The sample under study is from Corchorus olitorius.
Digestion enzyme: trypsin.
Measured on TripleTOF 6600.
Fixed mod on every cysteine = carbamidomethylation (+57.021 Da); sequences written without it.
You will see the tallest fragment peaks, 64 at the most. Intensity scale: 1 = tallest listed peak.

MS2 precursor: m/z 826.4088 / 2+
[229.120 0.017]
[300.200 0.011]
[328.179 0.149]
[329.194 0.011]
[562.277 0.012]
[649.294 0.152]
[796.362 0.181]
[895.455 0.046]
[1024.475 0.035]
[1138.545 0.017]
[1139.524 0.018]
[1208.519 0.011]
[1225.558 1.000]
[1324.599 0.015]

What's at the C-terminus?
The residue is arginine (R).

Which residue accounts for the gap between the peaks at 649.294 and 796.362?
The residue mass of phenylalanine (F) is 147.068, which matches the gap of 147.068.

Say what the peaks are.
| m/z | ion |
|---|---|
| 562.277 | y4 |
| 649.294 | y5 +S |
| 796.362 | y6 +F |
| 895.455 | y7 +V |
| 1024.475 | y8 +E |
| 1138.545 | y9 +N |
| 1225.558 | y10 +S |
| 1324.599 | y11 +V |
| 229.120 | b2 +LD |
| 328.179 | b3 +V |
| 1208.519 | y10-NH3 |
| 300.200 | a3 |

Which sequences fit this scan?
* LDVVSNEVFSNCLR (very high)